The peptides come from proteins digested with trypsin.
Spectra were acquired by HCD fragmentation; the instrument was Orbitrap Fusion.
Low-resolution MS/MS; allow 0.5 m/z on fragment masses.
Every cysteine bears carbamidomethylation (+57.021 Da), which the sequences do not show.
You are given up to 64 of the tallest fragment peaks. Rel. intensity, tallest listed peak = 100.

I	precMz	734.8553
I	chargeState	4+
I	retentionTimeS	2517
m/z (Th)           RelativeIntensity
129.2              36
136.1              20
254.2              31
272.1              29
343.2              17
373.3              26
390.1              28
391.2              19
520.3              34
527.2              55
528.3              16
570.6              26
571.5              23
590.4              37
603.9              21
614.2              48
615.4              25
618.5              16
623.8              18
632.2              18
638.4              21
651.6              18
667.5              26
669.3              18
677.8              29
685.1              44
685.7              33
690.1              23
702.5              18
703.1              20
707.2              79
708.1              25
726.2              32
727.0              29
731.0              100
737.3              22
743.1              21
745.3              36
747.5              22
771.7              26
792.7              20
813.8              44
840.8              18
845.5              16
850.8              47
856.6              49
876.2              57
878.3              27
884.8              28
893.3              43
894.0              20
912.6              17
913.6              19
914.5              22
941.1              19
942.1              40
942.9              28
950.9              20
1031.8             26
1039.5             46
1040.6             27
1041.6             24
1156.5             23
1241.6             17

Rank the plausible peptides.
#1 ISAVQKDENGADKQVNSIYMMSHSGAR | near certain

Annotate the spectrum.
y8 at 876.2 | y5 at 527.2 | y6 at 614.2 | y9 at 1039.5 | b17(2+) at 893.3 | y26(3+) at 942.1 | y7 at 745.3 | y9(2+) at 520.3 | b3-H2O at 254.2 | b3 at 272.1 | y4 at 390.1 | y9 M+1 at 1040.6 | y15(3+) at 570.6 | y7(2+) or y4-NH3 at 373.3 | y6 M+1 at 615.4 | b14(2+) at 743.1 | b15(2+) at 792.7 | Y immonium at 136.1 | y18(3+) at 651.6 | y16(2+) at 912.6 | a4 at 343.2 | y5 M+1 at 528.3